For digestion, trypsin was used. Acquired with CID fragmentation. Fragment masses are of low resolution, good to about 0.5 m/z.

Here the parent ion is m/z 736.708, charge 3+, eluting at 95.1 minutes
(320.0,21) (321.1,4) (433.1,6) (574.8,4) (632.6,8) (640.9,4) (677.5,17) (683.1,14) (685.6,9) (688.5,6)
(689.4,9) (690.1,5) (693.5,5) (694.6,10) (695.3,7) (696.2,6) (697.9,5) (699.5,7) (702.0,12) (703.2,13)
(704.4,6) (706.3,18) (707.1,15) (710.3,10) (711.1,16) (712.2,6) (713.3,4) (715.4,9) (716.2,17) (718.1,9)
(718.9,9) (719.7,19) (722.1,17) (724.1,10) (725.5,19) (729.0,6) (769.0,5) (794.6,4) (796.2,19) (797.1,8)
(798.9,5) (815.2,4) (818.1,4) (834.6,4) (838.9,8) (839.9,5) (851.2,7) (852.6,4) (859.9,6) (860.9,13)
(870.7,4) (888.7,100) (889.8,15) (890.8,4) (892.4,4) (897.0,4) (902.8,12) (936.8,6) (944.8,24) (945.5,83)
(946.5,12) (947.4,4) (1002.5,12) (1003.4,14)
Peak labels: 706.3: y6, 574.8: y10^2, 632.6: y11^2 +D, 796.2: y14^2 +DVI, 859.9: y15^2 +Q, 888.7: y16^2 +G, 944.8: y17^2 +L, 1002.5: y18^2 +D, 320.0: b2 +(cam)-FD, 683.1: b12^2, 716.2: b6-NH3, 815.2: b7-NH3
Possible sequences:
1. (cam)-FDLGQDVIDFTGHALALYR - 0.40
2. other - 0.60